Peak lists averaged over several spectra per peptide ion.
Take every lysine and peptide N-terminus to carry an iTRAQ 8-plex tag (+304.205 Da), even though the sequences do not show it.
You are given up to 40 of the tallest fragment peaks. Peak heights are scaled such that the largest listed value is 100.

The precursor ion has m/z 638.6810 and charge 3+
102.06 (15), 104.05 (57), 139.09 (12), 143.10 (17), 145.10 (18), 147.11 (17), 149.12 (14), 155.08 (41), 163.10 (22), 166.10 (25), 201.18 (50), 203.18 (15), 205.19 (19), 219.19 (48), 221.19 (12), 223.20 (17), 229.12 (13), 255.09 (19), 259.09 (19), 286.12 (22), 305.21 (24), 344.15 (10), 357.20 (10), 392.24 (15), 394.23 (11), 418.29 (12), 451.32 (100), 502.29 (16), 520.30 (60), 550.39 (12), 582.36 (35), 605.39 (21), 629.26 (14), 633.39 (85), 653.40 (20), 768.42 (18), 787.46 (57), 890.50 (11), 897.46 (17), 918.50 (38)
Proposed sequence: SQLPGMVEDAMK 99%
Molecular formula: C68[13C]14H140N20[15N]2O25S2 | Monoisotopic mass: 1913.0212 Da | Stretches of unproven order: P4-G5
Marked peaks:
- 451.32: y1
- 582.36: y2
- 653.40: y3
- 768.42: y4
- 897.46: y5
- 392.24: b1
- 520.30: b2
- 633.39: b3
- 787.46: b5
- 918.50: b6
- 502.29: b2-H2O
- 605.39: a3
- 890.50: a6
- 155.08: int PG
- 229.12: int VE
- 286.12: int PGM
- 344.15: int VED
- 629.26: int PGMVED
- 102.06: immonium E
- 104.05: immonium M
- 305.21: whole tag

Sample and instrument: Taxon: Escherichia coli. Dissociation method: HCD.